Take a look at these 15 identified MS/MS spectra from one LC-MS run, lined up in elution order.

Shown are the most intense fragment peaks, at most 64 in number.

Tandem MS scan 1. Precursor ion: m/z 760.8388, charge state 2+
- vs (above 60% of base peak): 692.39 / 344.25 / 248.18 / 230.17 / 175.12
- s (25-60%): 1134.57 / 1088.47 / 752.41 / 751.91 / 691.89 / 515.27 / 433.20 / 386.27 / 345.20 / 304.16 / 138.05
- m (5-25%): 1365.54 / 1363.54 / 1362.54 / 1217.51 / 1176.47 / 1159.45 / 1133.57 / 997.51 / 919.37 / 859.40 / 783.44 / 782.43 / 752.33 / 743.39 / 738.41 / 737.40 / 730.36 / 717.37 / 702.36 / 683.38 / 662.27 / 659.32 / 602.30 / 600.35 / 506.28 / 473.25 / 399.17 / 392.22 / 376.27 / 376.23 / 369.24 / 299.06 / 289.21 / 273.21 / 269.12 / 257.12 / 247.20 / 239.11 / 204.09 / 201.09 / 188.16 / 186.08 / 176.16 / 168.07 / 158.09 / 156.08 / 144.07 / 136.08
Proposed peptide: (+229.16)-DQEGAENDEER (very high, 99%)
Chemical formula: C56[13C]4H94N17[15N]O28
Calculated monoisotopic mass: 1519.6589 Da
Error: +2.7 ppm
Intensity explained: 33%
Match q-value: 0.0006
Source protein: 26S proteasome non-ATPase regulatory subunit 11 (Rpn6, Q7KLV9)
Order not fixed by the main ion series: N7-D8
Matched peaks:
175.12  y1
304.16  y2
433.20  y3
662.27  y5
919.37  y8
1176.47  y10
345.20  b1
473.25  b2
602.30  b3
659.32  b4
730.36  b5
859.40  b6
1088.47  b8
1217.51  b9
158.09  y1-NH3
1159.45  y10-NH3
702.36  a5
752.33  p-NH3 2+
230.17  whole tag

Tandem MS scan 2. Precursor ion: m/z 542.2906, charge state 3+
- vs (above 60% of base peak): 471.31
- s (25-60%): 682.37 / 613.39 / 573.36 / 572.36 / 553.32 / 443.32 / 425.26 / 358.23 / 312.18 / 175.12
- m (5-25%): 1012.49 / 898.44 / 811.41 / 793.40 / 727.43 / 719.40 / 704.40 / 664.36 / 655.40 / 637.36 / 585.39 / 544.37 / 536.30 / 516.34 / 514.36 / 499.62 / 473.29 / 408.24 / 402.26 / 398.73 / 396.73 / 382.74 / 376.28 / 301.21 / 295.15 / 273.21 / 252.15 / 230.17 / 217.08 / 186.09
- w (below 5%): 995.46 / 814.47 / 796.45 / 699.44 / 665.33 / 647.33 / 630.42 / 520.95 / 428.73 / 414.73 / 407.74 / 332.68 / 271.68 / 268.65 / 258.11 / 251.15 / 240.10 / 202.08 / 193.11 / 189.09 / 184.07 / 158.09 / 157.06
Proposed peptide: (+229.16)-AGIAANSEEQLHR (very high, 99%)
Chemical formula: C65[13C]4H114N21[15N]O23
Calculated monoisotopic mass: 1623.8532 Da
Error: -2.0 ppm
Intensity explained: 70%
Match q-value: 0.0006
Order not fixed by the main ion series: none
Matched peaks:
175.12  y1
312.18  y2
425.26  y3
553.32  y4
682.37  y5
811.41  y6
898.44  y7
1012.49  y8
301.21  b1
358.23  b2
471.31  b3
613.39  b5
727.43  b6
814.47  b7
158.09  y1-NH3
295.15  y2-NH3
408.24  y3-NH3
268.65  y4-NH3 2+
664.36  y5-H2O
665.33  y5-NH3
332.68  y5-H2O 2+
793.40  y6-H2O
995.46  y8-NH3
796.45  b7-H2O
273.21  a1
443.32  a3
585.39  a5
699.44  a6
184.07  internal NS-H2O
186.09  internal AN
189.09  internal SE-CO
202.08  internal NS
217.08  internal SE
240.10  internal EQ-H2O
251.15  internal LH
258.11  internal EQ
230.17  whole tag

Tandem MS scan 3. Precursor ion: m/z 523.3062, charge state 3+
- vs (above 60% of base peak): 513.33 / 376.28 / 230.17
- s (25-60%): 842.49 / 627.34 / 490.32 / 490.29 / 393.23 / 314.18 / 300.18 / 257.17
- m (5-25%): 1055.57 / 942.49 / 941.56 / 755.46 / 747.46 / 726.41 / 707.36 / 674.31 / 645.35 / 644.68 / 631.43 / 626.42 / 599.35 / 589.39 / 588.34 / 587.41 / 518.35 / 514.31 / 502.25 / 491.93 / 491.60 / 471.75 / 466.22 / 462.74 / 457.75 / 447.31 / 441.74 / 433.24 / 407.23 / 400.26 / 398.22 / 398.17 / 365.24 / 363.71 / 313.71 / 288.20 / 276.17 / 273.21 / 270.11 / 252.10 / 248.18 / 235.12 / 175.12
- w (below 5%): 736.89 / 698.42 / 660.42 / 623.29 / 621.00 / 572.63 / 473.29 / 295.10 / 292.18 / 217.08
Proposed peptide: (+229.16)-YPHVSELHK(+229.16) (very high, 99%)
Chemical formula: C67[13C]8H116N16[15N]2O18
Calculated monoisotopic mass: 1566.8924 Da
Error: +2.8 ppm
Intensity explained: 67%
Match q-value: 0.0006
Source protein: Short stop, isoform H (shot, A1Z9J3)
Order not fixed by the main ion series: none
Matched peaks:
376.28  y1
513.33  y2
257.17  y2 2+
626.42  y3
313.71  y3 2+
755.46  y4
842.49  y5
941.56  y6
588.34  y8 2+
393.23  b1
490.29  b2
627.34  b3
314.18  b3 2+
726.41  b4
363.71  b4 2+
407.23  b5 2+
942.49  b6
471.75  b6 2+
1055.57  b7
398.22  b5-H2O 2+
462.74  b6-H2O 2+
365.24  a1
599.35  a3
698.42  a4
217.08  internal SE
235.12  internal PH
230.17  whole tag

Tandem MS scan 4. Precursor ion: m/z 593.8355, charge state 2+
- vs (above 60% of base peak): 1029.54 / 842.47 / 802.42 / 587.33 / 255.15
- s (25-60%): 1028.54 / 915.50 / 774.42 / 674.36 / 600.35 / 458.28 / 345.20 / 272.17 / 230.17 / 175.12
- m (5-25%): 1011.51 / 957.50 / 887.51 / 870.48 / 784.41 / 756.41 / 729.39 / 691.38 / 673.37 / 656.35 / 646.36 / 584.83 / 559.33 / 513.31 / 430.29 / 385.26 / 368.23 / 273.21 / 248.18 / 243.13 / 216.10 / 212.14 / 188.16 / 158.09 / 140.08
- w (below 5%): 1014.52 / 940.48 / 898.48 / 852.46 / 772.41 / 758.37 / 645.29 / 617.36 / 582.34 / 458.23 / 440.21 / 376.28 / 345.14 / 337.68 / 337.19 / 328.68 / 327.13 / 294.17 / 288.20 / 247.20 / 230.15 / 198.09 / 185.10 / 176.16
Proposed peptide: (+229.16)-DLESQLPR (very high, 99%)
Chemical formula: C48[13C]4H88N13[15N]O17
Calculated monoisotopic mass: 1185.6556 Da
Error: +0.7 ppm
Intensity explained: 71%
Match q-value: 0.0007
Order not fixed by the main ion series: none
Matched peaks:
175.12  y1
272.17  y2
385.26  y3
513.31  y4
600.35  y5
729.39  y6
842.47  y7
345.20  b1
458.28  b2
587.33  b3
674.36  b4
802.42  b5
915.50  b6
158.09  y1-NH3
255.15  y2-NH3
368.23  y3-NH3
582.34  y5-H2O
656.35  b4-H2O
784.41  b5-H2O
898.48  b6-NH3
430.29  a2
559.33  a3
646.36  a4
774.42  a5
887.51  a6
584.83  p-H2O 2+
198.09  internal SQ-H2O
216.10  internal SQ
243.13  internal LE
327.13  internal ESQ-H2O
345.14  internal ESQ
458.23  internal LESQ
230.17  whole tag

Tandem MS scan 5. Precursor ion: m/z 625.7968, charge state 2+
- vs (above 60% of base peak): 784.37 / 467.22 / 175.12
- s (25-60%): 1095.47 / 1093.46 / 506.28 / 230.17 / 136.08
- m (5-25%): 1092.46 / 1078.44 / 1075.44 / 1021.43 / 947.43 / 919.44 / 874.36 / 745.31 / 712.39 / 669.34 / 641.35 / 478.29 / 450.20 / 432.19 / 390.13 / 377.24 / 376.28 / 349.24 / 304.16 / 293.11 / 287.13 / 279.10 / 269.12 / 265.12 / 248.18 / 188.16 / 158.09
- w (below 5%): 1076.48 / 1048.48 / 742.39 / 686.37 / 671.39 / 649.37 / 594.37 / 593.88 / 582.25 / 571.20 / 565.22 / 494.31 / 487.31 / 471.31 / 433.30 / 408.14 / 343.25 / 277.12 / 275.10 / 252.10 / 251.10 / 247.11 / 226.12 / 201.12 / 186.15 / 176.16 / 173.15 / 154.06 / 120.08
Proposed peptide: (+229.16)-FEYDYER (very high, 99%)
Chemical formula: C55[13C]4H80N11[15N]O18
Calculated monoisotopic mass: 1249.5818 Da
Error: -2.2 ppm
Intensity explained: 75%
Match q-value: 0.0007
Source protein: Probable ubiquitin carboxyl-terminal hydrolase FAF (faf, P55824)
Order not fixed by the main ion series: none
Matched peaks:
175.12  y1
304.16  y2
467.22  y3
582.25  y4
745.31  y5
874.36  y6
377.24  b1
506.28  b2
669.34  b3
784.37  b4
947.43  b5
1076.48  b6
158.09  y1-NH3
287.13  y2-NH3
450.20  y3-NH3
565.22  y4-NH3
349.24  a1
478.29  a2
641.35  a3
919.44  a5
1048.48  a6
251.10  internal YD-CO
265.12  internal EY-CO
275.10  internal EY-H2O
279.10  internal YD
293.11  internal EY
390.13  internal EYD-H2O
408.14  internal EYD
571.20  internal EYDY
120.08  imm F
136.08  imm Y
230.17  whole tag

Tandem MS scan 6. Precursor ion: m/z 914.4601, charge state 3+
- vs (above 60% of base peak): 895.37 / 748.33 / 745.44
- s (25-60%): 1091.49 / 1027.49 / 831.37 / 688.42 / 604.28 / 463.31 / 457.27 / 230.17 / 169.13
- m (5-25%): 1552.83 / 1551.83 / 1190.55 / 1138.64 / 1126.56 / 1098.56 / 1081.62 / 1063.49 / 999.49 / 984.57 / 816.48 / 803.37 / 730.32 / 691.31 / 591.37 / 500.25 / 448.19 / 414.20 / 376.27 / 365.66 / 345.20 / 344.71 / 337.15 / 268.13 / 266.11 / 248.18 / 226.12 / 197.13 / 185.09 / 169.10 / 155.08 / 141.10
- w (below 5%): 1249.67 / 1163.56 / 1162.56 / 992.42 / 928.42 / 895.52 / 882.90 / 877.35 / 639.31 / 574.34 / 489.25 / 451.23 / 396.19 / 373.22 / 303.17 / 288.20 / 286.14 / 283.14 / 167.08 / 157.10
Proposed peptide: (+229.16)-DSGDSGM(+15.99)PVVPSTQGPAPAGPQSK(+229.16) (high, 90%)
Chemical formula: C110[13C]8H191N29[15N]2O41S
Calculated monoisotopic mass: 2740.3744 Da
Error: -5.8 ppm
Intensity explained: 88%
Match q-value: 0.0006
Source protein: Chitinase-like protein Idgf3 (Idgf3, Q8MLZ7)
Order not fixed by the main ion series: S2-G3, P11-Q14
Matched peaks:
376.27  y1
463.31  y2
591.37  y3
688.42  y4
344.71  y4 2+
745.44  y5
373.22  y5 2+
816.48  y6
457.27  y7 2+
984.57  y8
1081.62  y9
1138.64  y10
1551.83  y14
345.20  b1
489.25  b3
604.28  b4
691.31  b5
748.33  b6
895.37  b7
992.42  b8
1091.49  b9
1190.55  b10
574.34  y3-NH3
895.52  y7-H2O
1249.67  y11-NH3
730.32  b6-H2O
831.37  b7-CH4SO
877.35  b7-H2O
928.42  b8-CH4SO
1027.49  b9-CH4SO
1126.56  b10-CH4SO
1063.49  a9
1162.56  a10
141.10  internal PA-CO
155.08  internal GP
157.10  internal PS-CO
167.08  internal PS-H2O
169.10  internal PA
169.13  internal PV-CO
185.09  internal PS
197.13  internal PV
226.12  internal PQ
268.13  internal PST-H2O
283.14  internal QGP
286.14  internal PST
414.20  internal PSTQ
451.23  internal PAGPQ
230.17  whole tag
1163.56  a10 13C
1552.83  y14 13C

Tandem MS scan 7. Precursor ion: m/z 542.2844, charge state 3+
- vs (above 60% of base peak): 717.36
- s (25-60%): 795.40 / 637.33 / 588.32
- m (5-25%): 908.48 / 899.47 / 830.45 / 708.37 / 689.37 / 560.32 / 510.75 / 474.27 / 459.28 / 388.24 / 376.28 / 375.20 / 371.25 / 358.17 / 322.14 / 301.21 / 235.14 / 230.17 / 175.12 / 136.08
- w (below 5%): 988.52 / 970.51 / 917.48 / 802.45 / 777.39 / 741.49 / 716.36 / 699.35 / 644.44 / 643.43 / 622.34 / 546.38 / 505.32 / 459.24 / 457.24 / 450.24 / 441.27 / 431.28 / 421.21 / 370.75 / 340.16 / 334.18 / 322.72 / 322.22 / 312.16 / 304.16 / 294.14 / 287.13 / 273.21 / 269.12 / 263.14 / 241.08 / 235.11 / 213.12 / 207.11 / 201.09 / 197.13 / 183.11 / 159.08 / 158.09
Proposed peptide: (+229.16)-ASAEEISAYVAER (very high, 99%)
Chemical formula: C67[13C]4H114N17[15N]O25
Calculated monoisotopic mass: 1623.8307 Da
Error: +0.4 ppm
Intensity explained: 89%
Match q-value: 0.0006
Source protein: Luciferin 4-monooxygenase (pdgy, Q9VXZ8)
Order not fixed by the main ion series: none
Matched peaks:
175.12  y1
304.16  y2
375.20  y3
474.27  y4
637.33  y5
708.37  y6
795.40  y7
908.48  y8
301.21  b1
388.24  b2
459.28  b3
588.32  b4
717.36  b5
830.45  b6
917.48  b7
988.52  b8
158.09  y1-NH3
287.13  y2-NH3
358.17  y3-NH3
457.24  y4-NH3
777.39  y7-H2O
510.75  y9-NH3 2+
441.27  b3-H2O
699.35  b5-H2O
899.47  b7-H2O
970.51  b8-H2O
273.21  a1
431.28  a3
560.32  a4
689.37  a5
802.45  a6
159.08  internal SA
201.09  internal AE
207.11  internal AY-CO
235.11  internal AY
235.14  internal YV-CO
263.14  internal YV
322.14  internal SAY
334.18  internal AYV
421.21  internal SAYV
136.08  imm Y
230.17  whole tag

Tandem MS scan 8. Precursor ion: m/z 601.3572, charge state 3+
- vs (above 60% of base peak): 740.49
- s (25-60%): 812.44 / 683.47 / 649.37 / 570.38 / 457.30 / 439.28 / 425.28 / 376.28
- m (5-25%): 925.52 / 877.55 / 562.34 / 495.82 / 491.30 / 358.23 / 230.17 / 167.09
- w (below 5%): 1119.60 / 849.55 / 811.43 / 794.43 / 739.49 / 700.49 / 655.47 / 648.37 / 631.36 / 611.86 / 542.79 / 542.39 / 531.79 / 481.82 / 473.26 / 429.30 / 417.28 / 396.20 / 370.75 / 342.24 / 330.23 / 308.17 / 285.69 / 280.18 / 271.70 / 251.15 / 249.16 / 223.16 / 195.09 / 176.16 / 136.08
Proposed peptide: (+229.16)-QVIIGHLYSADK(+229.16) (very high, 99%)
Chemical formula: C77[13C]8H138N18[15N]2O22
Calculated monoisotopic mass: 1801.0504 Da
Error: -0.3 ppm
Intensity explained: 89%
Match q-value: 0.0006
Source protein: LYR motif-containing protein 4 homolog (bcn92, O46098)
Order not fixed by the main ion series: none
Matched peaks:
376.28  y1
491.30  y2
562.34  y3
649.37  y4
812.44  y5
925.52  y6
531.79  y7 2+
1119.60  y8
358.23  b1
457.30  b2
570.38  b3
683.47  b4
740.49  b5
877.55  b6
439.28  b6 2+
495.82  b7 2+
631.36  y4-H2O
794.43  y5-H2O
611.86  b9-H2O 2+
330.23  a1
429.30  a2
542.39  a3
655.47  a4
849.55  a6
167.09  internal GH-CO
195.09  internal GH
223.16  internal HL-CO
251.15  internal HL
308.17  internal IGH
136.08  imm Y
230.17  whole tag

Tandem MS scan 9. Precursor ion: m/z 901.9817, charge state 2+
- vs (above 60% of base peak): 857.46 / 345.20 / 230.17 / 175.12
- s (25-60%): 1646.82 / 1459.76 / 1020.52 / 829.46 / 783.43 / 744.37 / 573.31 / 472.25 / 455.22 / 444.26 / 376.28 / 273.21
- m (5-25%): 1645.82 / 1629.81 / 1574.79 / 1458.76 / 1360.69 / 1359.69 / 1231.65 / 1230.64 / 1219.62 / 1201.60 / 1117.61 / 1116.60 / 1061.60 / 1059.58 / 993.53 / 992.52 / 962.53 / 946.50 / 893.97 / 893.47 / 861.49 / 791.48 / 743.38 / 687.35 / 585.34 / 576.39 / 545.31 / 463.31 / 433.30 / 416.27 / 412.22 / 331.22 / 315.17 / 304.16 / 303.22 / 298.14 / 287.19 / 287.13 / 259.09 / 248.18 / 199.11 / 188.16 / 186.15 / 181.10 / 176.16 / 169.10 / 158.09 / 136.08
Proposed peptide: (+229.16)-DVENGLYPTIPAER (very high, 99%)
Chemical formula: C77[13C]4H128N19[15N]O26
Calculated monoisotopic mass: 1801.9413 Da
Error: +4.2 ppm
Intensity explained: 77%
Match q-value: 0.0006
Source protein: Rhomboid-4 (rho-4, Q9VYW6)
Order not fixed by the main ion series: P8-T9, P11-A12
Matched peaks:
175.12  y1
304.16  y2
472.25  y4
585.34  y5
783.43  y7
946.50  y8
1059.58  y9
1116.60  y10
1230.64  y11
1359.69  y12
1458.76  y13
345.20  b1
444.26  b2
573.31  b3
687.35  b4
744.37  b5
857.46  b6
1020.52  b7
158.09  y1-NH3
287.13  y2-NH3
455.22  y4-NH3
1201.60  b9-NH3
416.27  a2
545.31  a3
829.46  a6
992.52  a7
893.47  p-NH3 2+
169.10  internal PA
181.10  internal PT-H2O
199.11  internal PT
298.14  internal PAE
136.08  imm Y
230.17  whole tag
893.97  p-NH3 2+ 13C
993.53  a7 13C
1117.61  y10 13C
1231.65  y11 13C
1360.69  y12 13C
1459.76  y13 13C

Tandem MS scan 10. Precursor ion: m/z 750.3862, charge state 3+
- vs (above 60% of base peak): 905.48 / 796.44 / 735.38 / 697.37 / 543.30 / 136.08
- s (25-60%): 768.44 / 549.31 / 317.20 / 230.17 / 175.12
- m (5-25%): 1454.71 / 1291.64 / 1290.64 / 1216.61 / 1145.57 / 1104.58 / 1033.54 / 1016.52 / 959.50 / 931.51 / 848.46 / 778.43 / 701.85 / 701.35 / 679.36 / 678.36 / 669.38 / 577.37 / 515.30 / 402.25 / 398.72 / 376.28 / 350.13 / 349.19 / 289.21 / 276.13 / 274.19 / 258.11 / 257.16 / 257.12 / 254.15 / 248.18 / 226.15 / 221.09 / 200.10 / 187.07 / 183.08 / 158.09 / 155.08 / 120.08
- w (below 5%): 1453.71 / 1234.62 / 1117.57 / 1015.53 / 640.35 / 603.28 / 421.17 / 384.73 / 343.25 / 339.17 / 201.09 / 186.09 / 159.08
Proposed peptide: (+229.16)-SPEPGVYGEAQGLGEFQVR (very high, 99%)
Chemical formula: C97[13C]4H154N25[15N]O32
Calculated monoisotopic mass: 2248.1327 Da
Error: +1.8 ppm
Intensity explained: 92%
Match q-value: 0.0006
Order not fixed by the main ion series: P2-E3
Matched peaks:
175.12  y1
274.19  y2
402.25  y3
549.31  y4
678.36  y5
735.38  y6
848.46  y7
905.48  y8
1033.54  y9
1104.58  y10
1290.64  y12
1453.71  y13
317.20  b1
543.30  b3
640.35  b4
697.37  b5
796.44  b6
959.50  b7
1016.52  b8
1145.57  b9
1216.61  b10
158.09  y1-NH3
257.16  y2-NH3
1015.53  y9-H2O
679.36  b5-H2O
778.43  b6-H2O
289.21  a1
515.30  a3
669.38  a5
768.44  a6
931.51  a7
1117.57  a9
155.08  internal PG
159.08  internal GE-CO
183.08  internal EA-H2O
186.09  internal QG
187.07  internal GE
200.10  internal AQ
201.09  internal EA
221.09  internal YG
254.15  internal PGV
257.12  internal AQG
258.11  internal GEA
276.13  internal FQ
350.13  internal YGE
421.17  internal YGEA
603.28  internal PGVYGE
120.08  imm F
136.08  imm Y
230.17  whole tag
1291.64  y12 13C
1454.71  y13 13C

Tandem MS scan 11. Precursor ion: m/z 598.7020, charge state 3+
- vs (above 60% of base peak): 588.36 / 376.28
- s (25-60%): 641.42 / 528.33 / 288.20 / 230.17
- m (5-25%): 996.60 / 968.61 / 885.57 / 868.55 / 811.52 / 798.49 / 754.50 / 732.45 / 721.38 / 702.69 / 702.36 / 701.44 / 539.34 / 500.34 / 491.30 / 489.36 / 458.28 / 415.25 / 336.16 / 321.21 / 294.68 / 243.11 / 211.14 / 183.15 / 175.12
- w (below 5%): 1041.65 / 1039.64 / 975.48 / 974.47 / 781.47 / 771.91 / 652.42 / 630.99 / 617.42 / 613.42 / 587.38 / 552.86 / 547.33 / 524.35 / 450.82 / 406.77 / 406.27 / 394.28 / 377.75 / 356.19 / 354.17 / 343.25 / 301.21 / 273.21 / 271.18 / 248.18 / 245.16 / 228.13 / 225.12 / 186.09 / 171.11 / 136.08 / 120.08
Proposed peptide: (+229.16)-ANIILGGQPLPDK(+229.16) (very high, 99%)
Chemical formula: C76[13C]8H142N18[15N]2O22
Calculated monoisotopic mass: 1793.0817 Da
Error: +1.4 ppm
Intensity explained: 74%
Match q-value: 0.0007
Source protein: Succinate-semialdehyde dehydrogenase (Ssadh, Q9VBP6)
Order not fixed by the main ion series: none
Matched peaks:
376.28  y1
491.30  y2
588.36  y3
294.68  y3 2+
701.44  y4
798.49  y5
301.21  b1
415.25  b2
528.33  b3
641.42  b4
754.50  b5
811.52  b6
868.55  b7
996.60  b8
781.47  y5-NH3
273.21  a1
500.34  a3
613.42  a4
968.61  a8
171.11  internal LG
183.15  internal PL-CO
186.09  internal GQ
211.14  internal PL
228.13  internal NI
243.11  internal GGQ
356.19  internal LGGQ
230.17  whole tag

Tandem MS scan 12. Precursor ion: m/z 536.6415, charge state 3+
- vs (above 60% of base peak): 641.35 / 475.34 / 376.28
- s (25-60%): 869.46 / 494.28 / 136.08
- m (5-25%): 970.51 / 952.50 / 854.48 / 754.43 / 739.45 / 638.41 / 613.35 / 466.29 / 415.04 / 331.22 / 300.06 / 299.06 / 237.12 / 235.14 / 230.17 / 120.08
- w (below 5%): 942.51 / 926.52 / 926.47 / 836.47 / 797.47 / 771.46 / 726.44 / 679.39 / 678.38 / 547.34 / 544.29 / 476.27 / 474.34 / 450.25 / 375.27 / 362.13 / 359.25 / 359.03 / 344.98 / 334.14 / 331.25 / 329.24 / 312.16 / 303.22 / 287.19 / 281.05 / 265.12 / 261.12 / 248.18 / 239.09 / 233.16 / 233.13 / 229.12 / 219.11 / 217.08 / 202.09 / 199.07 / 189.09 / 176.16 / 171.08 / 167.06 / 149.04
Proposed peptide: (+229.16)-TYFLDTYVK(+229.16) (very high, 99%)
Chemical formula: C72[13C]8H120N12[15N]2O20
Calculated monoisotopic mass: 1606.9012 Da
Error: +0.9 ppm
Intensity explained: 86%
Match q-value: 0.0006
Source protein: RE66124p (CG13657, Q8SZQ8)
Order not fixed by the main ion series: none
Matched peaks:
376.28  y1
475.34  y2
638.41  y3
739.45  y4
854.48  y5
331.22  b1
494.28  b2
641.35  b3
754.43  b4
869.46  b5
970.51  b6
359.25  y1-NH3
836.47  y5-H2O
476.27  b2-H2O
952.50  b6-H2O
303.22  a1
466.29  a2
613.35  a3
726.44  a4
942.51  a6
189.09  internal DT-CO
199.07  internal DT-H2O
217.08  internal DT
229.12  internal LD
237.12  internal TY-CO
265.12  internal TY
120.08  imm F
136.08  imm Y
230.17  whole tag

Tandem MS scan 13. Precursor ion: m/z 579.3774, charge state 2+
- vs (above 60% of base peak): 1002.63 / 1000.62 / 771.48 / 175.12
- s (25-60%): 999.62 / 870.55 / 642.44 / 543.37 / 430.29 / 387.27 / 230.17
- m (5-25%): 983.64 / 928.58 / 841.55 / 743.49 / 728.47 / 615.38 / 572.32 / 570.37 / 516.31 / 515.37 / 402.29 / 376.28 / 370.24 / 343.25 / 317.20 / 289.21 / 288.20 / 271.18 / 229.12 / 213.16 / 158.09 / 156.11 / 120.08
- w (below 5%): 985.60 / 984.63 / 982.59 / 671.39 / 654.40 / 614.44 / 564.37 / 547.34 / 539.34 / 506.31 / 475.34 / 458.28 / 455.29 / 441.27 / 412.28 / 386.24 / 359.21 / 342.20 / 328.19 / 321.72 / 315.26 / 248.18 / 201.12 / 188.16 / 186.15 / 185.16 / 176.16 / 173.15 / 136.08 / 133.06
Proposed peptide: (+229.16)-SIIVEVLR (very high, 99%)
Chemical formula: C50[13C]4H97N12[15N]O14
Calculated monoisotopic mass: 1156.7382 Da
Error: +1.7 ppm
Intensity explained: 68%
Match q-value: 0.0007
Source protein: THUMP domain-containing protein 1 homolog (CG15014, Q9VZD8)
Order not fixed by the main ion series: none
Matched peaks:
175.12  y1
288.20  y2
387.27  y3
516.31  y4
615.38  y5
728.47  y6
841.55  y7
317.20  b1
430.29  b2
543.37  b3
642.44  b4
771.48  b5
870.55  b6
983.64  b7
158.09  y1-NH3
271.18  y2-NH3
370.24  y3-NH3
412.28  b2-H2O
289.21  a1
402.29  a2
515.37  a3
614.44  a4
743.49  a5
570.37  p-H2O 2+
185.16  internal IV-CO
201.12  internal VE-CO
213.16  internal IV
229.12  internal VE
328.19  internal VEV
342.20  internal IVE
441.27  internal IVEV
455.29  internal IIVE
230.17  whole tag

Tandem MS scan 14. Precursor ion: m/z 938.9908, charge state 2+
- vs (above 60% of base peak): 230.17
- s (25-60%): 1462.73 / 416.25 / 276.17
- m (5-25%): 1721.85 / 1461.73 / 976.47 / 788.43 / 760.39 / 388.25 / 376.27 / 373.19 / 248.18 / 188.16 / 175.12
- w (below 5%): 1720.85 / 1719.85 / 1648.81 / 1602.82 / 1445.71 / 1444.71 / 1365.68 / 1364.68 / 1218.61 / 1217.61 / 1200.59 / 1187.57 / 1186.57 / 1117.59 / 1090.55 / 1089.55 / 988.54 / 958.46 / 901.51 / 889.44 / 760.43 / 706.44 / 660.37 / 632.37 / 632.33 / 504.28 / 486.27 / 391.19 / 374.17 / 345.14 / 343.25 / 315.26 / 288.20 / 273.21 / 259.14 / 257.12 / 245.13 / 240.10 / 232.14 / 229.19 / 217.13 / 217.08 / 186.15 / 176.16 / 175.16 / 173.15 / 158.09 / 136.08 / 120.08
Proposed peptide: (+229.16)-WPFQLSEQQLDTR (very high, 99%)
Chemical formula: C82[13C]4H130N21[15N]O25
Calculated monoisotopic mass: 1875.9682 Da
Error: -0.6 ppm
Intensity explained: 82%
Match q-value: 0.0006
Source protein: LD13361p (Snx27, Q9W486)
Order not fixed by the main ion series: none
Matched peaks:
175.12  y1
276.17  y2
391.19  y3
504.28  y4
632.33  y5
760.39  y6
889.44  y7
976.47  y8
1089.55  y9
1217.61  y10
1364.68  y11
1461.73  y12
416.25  b1
660.37  b3
788.43  b4
901.51  b5
988.54  b6
1117.59  b7
158.09  y1-NH3
259.14  y2-NH3
373.19  y3-H2O
374.17  y3-NH3
486.27  y4-H2O
958.46  y8-H2O
1200.59  y10-NH3
1444.71  y12-NH3
388.25  a1
632.37  a3
760.43  a4
217.08  internal SE
217.13  internal PF-CO
245.13  internal PF
257.12  internal QQ
345.14  internal SEQ
120.08  imm F
230.17  whole tag
1090.55  y9 13C
1218.61  y10 13C
1445.71  y12-NH3 13C
1462.73  y12 13C

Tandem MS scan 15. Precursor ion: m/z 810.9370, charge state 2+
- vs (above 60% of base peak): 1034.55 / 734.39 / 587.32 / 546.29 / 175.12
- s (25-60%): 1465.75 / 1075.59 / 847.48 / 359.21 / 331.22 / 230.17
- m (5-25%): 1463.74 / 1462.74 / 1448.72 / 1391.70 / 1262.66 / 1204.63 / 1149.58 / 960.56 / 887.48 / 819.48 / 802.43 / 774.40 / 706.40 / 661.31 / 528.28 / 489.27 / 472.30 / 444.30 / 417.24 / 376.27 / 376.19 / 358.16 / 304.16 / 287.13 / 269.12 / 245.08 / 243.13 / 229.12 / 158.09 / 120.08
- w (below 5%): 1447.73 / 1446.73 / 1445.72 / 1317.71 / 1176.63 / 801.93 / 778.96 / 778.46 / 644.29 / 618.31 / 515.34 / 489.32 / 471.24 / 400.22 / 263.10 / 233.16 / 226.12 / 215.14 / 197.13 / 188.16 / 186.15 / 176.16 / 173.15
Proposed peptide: (+229.16)-ELDFILDEIER (very high, 99%)
Chemical formula: C70[13C]4H118N15[15N]O24
Calculated monoisotopic mass: 1619.8609 Da
Error: -0.9 ppm
Intensity explained: 86%
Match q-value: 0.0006
Source protein: LP10922p (Dmel\CG5618, Q9VPH6)
Order not fixed by the main ion series: none
Matched peaks:
175.12  y1
304.16  y2
417.24  y3
546.29  y4
661.31  y5
774.40  y6
887.48  y7
1034.55  y8
1149.58  y9
1262.66  y10
359.21  b1
472.30  b2
587.32  b3
734.39  b4
847.48  b5
960.56  b6
1075.59  b7
1204.63  b8
1317.71  b9
158.09  y1-NH3
287.13  y2-NH3
400.22  y3-NH3
528.28  y4-H2O
644.29  y5-NH3
331.22  a1
444.30  a2
706.40  a4
819.48  a5
1176.63  a8
801.93  p-H2O 2+
215.14  internal EI-CO
229.12  internal LD
243.13  internal EI
245.08  internal DE
263.10  internal DF
358.16  internal LDE
376.19  internal LDF
471.24  internal ILDE
489.27  internal LDFI
120.08  imm F
230.17  whole tag
802.43  p-H2O 2+ 13C

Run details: The sample was obtained from Drosophila melanogaster. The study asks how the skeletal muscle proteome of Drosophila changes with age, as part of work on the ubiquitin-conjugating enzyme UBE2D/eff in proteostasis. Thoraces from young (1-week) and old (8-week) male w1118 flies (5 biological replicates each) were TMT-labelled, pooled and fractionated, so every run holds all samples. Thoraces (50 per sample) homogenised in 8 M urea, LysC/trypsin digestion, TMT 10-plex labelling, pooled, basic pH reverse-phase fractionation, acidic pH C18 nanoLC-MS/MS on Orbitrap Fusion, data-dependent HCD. Recorded for this sample: run type: fraction series; strain: w1118; material: thorax (skeletal muscle), male; mixed conditions: age 1 week and 8 weeks; fraction: 7. Enzymatic digestion was performed using trypsin. Acquisition: HCD on Orbitrap Fusion.